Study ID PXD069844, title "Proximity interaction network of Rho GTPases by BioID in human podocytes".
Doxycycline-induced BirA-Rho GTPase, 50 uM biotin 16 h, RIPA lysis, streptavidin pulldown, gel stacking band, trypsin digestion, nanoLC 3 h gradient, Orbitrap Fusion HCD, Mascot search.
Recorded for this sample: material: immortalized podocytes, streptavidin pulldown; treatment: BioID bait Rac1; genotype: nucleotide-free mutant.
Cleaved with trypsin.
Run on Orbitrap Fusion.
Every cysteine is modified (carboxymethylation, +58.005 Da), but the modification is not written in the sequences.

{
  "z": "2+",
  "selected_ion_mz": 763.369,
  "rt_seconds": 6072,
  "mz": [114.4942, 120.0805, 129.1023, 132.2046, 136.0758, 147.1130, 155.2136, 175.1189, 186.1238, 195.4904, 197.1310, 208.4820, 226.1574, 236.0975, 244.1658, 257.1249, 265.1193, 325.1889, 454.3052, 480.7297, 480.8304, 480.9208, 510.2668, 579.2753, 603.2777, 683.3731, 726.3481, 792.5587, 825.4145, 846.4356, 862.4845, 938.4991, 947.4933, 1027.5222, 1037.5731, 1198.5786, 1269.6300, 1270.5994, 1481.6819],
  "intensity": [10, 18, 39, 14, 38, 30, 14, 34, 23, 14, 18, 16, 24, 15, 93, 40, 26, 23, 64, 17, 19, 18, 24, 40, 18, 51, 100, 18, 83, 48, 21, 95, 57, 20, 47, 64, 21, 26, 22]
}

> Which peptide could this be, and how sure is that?
GAQACVLVFSTTDR
Reliability: 99%

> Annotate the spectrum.
726.3481 y6, 938.4991 y8, 825.4145 y7, 1198.5786 y10, 1037.5731 y9, 579.2753 y5, 257.1249 b3, 175.1189 y1, 1269.6300 y11, 120.0805 immonium F
Likely interfering peptide: YTPVQQGPVGVNVTYGGDPIPK [z=3] - 147.1130 y1, 244.1658 y2, 265.1193 b2, 454.3052 y4, 683.3731 y7, 846.4356 y8, 947.4933 y9, 1027.5222 b10